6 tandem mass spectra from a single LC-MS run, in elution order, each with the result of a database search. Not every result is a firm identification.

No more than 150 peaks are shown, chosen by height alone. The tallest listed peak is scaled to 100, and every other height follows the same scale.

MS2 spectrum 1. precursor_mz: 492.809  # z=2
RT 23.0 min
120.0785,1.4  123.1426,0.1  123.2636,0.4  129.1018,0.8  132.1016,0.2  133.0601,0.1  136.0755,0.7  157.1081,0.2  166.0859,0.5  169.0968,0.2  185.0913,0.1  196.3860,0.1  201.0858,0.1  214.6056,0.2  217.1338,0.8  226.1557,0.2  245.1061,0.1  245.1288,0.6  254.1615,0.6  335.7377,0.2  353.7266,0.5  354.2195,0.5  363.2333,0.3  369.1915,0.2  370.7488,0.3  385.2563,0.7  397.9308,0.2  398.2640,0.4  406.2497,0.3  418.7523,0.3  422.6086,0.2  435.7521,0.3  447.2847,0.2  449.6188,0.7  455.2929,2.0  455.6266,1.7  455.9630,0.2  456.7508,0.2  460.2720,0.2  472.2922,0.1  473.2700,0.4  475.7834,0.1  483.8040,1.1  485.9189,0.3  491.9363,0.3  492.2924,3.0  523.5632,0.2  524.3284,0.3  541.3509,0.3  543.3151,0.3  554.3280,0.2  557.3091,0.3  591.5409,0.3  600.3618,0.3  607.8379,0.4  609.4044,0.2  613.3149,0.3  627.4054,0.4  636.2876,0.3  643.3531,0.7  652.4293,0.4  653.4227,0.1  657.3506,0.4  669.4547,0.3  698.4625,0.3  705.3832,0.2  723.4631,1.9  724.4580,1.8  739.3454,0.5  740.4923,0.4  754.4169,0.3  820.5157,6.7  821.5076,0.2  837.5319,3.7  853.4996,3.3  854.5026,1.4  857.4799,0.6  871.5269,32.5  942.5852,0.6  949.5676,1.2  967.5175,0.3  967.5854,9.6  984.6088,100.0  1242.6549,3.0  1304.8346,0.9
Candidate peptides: {"FPAKRPRL": "85%"}
Backbone bonds with an ion: 6 of 7
Residues the ladder does not order: P6-R7
Fragment annotation: {"120.0785": "imm(F)", "132.1016": "y1", "217.1338": "a2", "245.1288": "b2", "370.7488": "y6^2+", "385.2563": "y3", "418.7523": "b7-NH3^2+", "483.8040": "parent-H2O^2+", "524.3284": "y4-NH3", "541.3509": "y4", "600.3618": "b5", "652.4293": "y5-NH3", "669.4547": "y5", "723.4631": "y6-NH3", "740.4923": "y6", "820.5157": "y7-NH3", "837.5319": "y7", "853.4996": "b7", "854.5026": "b7 isotope", "984.6088": "parent"}

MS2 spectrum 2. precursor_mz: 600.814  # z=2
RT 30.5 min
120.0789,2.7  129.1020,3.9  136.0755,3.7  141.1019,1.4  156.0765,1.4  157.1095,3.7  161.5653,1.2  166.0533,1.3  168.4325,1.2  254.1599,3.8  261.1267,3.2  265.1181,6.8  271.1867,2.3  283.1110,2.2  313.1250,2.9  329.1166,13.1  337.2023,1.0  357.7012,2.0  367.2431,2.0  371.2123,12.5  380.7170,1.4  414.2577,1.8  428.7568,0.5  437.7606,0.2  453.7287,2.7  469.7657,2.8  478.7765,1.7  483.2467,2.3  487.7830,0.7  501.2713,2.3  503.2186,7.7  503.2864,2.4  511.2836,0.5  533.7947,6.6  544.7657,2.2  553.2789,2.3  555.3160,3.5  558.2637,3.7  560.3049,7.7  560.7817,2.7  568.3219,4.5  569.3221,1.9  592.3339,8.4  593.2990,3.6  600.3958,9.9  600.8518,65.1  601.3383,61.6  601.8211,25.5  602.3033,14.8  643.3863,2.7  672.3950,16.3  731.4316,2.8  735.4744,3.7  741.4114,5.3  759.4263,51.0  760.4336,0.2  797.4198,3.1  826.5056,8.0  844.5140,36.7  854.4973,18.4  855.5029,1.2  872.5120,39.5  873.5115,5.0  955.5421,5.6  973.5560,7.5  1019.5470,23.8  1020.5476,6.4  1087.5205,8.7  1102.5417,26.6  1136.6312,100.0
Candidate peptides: unassigned

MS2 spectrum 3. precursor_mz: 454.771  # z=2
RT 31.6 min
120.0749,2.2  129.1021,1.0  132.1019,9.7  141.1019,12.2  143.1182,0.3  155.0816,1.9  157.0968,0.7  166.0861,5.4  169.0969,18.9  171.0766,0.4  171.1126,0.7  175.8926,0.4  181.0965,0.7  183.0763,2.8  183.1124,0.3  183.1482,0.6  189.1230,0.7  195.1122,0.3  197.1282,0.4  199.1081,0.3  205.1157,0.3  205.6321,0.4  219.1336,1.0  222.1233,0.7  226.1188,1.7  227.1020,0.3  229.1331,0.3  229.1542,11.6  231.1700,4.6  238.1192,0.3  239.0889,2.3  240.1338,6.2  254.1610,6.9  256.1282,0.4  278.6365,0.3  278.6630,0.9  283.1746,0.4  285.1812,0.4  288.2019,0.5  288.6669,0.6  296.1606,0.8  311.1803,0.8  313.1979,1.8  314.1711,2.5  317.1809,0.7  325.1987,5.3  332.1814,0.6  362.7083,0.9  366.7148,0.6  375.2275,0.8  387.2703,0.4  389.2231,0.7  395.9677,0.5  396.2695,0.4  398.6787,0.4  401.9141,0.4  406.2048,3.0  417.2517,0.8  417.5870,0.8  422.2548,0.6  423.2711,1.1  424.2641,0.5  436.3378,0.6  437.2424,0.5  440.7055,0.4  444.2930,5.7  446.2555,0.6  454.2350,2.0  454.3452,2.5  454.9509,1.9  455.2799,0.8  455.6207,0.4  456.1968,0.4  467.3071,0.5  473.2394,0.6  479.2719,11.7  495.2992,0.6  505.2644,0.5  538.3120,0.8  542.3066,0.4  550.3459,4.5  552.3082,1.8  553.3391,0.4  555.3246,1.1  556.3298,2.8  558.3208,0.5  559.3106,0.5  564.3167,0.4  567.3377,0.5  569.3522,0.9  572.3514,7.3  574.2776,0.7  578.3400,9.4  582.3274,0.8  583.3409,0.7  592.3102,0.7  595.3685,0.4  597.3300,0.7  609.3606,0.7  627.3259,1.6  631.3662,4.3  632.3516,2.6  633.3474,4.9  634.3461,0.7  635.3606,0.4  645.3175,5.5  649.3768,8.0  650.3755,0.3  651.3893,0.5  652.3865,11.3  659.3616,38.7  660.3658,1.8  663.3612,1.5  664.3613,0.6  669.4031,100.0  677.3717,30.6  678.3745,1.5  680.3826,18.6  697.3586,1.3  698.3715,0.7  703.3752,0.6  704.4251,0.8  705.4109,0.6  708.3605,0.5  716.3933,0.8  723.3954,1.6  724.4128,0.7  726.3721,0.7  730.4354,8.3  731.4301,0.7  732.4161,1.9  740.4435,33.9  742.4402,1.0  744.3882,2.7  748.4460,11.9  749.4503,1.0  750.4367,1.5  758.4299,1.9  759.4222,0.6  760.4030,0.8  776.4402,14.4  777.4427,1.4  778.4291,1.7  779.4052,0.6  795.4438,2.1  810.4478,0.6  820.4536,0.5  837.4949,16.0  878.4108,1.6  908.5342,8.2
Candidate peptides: {"APAPQGVRL": "55%", "APAPGQRVL": "45%"}
Fragment annotation, assuming the first: {"129.1021": "internal-GV-CO", "132.1019": "y1", "141.1019": "a2", "157.0968": "internal-GV", "169.0969": "b2", "222.1233": "b3-H2O", "226.1188": "internal-PQ", "240.1338": "b3", "288.2019": "y2", "313.1979": "internal-GVR", "387.2703": "y3", "389.2231": "b8^2+", "444.2930": "y4", "446.2555": "parent-NH3^2+", "538.3120": "internal-PQGVR", "555.3246": "y5-NH3", "572.3514": "y5", "669.4031": "y6", "740.4435": "y7", "759.4222": "b8-H2O", "760.4030": "b8-NH3", "837.4949": "y8", "908.5342": "parent"}

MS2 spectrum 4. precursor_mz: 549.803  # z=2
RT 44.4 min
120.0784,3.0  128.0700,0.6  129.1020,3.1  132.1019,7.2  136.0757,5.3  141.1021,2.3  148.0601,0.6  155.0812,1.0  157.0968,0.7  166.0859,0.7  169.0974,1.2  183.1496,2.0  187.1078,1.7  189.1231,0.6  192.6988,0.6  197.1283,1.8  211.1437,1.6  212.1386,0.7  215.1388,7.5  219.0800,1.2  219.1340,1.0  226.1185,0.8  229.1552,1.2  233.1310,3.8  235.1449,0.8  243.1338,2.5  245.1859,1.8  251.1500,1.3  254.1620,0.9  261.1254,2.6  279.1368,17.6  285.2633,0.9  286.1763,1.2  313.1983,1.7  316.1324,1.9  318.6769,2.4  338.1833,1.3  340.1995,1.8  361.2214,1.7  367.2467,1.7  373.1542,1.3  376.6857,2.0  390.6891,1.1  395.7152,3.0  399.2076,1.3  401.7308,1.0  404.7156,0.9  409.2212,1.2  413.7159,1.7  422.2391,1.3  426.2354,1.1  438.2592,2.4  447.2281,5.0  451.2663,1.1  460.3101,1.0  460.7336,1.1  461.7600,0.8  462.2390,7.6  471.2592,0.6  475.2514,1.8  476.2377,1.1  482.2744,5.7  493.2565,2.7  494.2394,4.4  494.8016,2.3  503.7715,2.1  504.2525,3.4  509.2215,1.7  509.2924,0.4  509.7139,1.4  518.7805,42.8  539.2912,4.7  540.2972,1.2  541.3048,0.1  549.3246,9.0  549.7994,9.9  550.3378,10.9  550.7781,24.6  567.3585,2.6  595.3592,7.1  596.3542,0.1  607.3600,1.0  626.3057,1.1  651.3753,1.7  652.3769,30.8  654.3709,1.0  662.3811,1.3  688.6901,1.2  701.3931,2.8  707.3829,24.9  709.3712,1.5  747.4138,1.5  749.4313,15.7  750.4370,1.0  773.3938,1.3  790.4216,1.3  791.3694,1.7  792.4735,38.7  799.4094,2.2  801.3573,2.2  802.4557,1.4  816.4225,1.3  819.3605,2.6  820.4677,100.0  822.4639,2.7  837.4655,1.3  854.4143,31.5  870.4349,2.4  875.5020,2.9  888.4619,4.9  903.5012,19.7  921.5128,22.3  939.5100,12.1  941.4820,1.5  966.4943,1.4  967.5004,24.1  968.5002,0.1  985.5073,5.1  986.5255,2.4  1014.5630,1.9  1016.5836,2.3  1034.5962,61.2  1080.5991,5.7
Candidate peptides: not identified

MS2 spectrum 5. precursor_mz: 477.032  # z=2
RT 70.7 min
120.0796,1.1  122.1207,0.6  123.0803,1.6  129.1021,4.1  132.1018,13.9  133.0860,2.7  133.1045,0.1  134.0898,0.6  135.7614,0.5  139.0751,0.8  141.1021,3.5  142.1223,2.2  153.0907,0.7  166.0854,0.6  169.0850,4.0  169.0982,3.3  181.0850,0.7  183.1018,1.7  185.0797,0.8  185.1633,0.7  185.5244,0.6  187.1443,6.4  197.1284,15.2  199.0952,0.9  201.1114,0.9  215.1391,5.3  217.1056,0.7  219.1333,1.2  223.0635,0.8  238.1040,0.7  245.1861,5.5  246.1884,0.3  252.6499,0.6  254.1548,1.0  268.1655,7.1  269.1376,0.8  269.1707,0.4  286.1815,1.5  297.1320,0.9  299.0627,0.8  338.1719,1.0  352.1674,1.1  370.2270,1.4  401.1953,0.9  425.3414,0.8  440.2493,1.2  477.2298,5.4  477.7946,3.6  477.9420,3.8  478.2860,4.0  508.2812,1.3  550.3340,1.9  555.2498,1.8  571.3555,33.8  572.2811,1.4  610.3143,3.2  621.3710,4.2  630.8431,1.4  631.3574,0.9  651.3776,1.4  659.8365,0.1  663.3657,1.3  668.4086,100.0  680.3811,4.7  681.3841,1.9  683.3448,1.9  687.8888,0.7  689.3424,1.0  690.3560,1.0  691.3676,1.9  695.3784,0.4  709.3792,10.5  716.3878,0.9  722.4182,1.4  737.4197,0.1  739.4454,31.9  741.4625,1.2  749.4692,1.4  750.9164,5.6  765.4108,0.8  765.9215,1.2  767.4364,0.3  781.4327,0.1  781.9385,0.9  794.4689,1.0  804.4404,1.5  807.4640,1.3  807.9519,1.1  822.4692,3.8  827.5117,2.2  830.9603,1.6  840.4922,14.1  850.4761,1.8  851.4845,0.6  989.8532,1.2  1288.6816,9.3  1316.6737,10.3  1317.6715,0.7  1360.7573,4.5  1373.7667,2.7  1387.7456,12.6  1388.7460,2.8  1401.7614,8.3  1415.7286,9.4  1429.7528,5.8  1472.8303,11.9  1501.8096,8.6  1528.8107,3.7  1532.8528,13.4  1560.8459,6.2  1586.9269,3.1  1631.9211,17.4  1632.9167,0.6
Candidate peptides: none found

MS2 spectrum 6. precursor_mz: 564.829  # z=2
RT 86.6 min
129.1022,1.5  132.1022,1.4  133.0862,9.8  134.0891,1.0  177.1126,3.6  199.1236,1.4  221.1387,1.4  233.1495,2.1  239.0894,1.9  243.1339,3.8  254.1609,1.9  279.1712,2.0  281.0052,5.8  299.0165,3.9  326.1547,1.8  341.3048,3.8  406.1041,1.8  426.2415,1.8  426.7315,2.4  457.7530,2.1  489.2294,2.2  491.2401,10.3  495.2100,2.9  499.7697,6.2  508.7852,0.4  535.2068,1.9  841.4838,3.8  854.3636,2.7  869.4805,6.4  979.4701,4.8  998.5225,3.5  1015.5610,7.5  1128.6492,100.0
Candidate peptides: no confident match

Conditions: Source organism: Homo sapiens. Digestion enzyme: none used. Tandem mass spectra were obtained on Q Exactive.